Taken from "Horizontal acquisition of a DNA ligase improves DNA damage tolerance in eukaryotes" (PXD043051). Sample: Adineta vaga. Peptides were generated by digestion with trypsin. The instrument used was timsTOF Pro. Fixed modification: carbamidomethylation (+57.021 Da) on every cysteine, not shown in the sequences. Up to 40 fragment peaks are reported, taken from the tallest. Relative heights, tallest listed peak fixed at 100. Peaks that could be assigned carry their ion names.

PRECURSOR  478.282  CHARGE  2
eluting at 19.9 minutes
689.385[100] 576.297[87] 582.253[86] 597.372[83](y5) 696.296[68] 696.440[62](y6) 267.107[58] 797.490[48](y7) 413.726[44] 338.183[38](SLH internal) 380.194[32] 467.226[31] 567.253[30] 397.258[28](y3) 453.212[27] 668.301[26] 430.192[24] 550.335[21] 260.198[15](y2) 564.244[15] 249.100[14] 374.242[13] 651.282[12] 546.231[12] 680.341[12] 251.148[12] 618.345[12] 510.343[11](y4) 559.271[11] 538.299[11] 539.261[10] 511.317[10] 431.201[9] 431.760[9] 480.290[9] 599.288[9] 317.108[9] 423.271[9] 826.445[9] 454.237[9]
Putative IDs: {"GTTVSLHLK": "high, 99%"}
Modifications: none | Molecular formula: C42H74N12O13 | Calculated mass: 954.5498 Da | Matched intensity: 25% | Backbone bonds with an ion: 6 of 8 | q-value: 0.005 | Order taken from the database: G1-T2, L8-K9